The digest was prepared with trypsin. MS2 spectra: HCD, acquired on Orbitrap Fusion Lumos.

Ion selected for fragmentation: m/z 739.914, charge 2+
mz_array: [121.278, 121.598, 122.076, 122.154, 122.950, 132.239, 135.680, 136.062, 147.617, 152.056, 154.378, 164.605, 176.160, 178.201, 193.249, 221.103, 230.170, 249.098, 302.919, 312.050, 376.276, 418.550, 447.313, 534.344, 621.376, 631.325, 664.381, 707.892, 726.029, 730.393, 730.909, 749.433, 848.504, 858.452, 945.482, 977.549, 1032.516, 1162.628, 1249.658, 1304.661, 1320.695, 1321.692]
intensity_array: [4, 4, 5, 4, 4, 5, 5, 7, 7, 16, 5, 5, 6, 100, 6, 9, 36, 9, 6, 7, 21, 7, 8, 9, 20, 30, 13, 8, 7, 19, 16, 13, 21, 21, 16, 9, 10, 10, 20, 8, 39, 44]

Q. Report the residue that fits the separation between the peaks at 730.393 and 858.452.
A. A difference of 128.059 is observed; it matches glutamine (Q), residue mass 128.059.

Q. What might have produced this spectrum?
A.
1. [+229.1629]-SGQEVQSSAK[+229.1629]: 99%

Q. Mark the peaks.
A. tag ion 230.170, y1 376.276, y2 447.313, y3 534.344, y4 621.376, b4 631.325, b5 730.393, precursor-H2O++ 730.909, y5 749.433, y6 848.504, b6 858.452, b7 945.482, y7 977.549, b8 1032.516, y9 1162.628

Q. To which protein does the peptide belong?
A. Keratin, type I cytoskeletal 9 (KRT9, P35527, Homo sapiens), residues 359 to 368.

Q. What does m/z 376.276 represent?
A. The peak at m/z 376.276 is assigned to y1, which represents the last residue (K), charge 1+.

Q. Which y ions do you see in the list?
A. y1, y2, y3, y4, y5, y6, y7 and y9.

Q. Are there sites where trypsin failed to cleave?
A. Missed sites: 0.